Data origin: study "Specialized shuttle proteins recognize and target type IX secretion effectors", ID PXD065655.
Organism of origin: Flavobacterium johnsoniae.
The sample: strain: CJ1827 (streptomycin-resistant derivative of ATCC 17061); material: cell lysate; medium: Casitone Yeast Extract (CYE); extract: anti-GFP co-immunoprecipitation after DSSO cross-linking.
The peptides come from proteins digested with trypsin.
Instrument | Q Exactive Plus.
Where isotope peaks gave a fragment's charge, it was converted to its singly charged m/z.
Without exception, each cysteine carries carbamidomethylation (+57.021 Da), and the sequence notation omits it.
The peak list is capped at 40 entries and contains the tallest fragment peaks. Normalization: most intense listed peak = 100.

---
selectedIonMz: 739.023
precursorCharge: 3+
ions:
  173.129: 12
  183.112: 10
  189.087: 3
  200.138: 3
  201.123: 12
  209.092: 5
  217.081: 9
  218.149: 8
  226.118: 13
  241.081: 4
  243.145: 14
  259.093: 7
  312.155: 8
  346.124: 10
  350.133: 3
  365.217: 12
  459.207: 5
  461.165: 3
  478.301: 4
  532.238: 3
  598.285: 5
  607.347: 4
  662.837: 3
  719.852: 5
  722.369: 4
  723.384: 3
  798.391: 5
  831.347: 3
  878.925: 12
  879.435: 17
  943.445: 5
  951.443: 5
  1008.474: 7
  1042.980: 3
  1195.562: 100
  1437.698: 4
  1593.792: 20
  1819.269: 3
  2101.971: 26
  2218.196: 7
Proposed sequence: LSEEYGVNKPFNDDELFAK 99%
Mods: none | Chemical formula: C100H147N23O34 | Monoisotopic mass: 2214.0481 Da | Cleavages seen: 13 of 18 | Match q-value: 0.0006 | Protein's organism: Flavobacterium johnsoniae
Marked peaks: 173.129 a2, 183.112 y3²⁺, 189.087 int. SE-CO, 200.138 y2-H2O, 201.123 b2, 217.081 int. SE, 218.149 y2, 241.081 int. EE-H2O, 243.145 int. NK, 259.093 int. EE, 312.155 b3-H2O, 346.124 int. SEE, 350.133 int. EYG, 365.217 y3, 459.207 b4, 478.301 y4, 598.285 y10²⁺, 607.347 y5, 722.369 y6, 878.925 y15²⁺, 879.435 y15²⁺ 13C, 943.445 y16²⁺, 951.443 y8, 1042.980 y18-NH3²⁺, 1195.562 y10, 1437.698 y12, 1593.792 y14, 2101.971 y18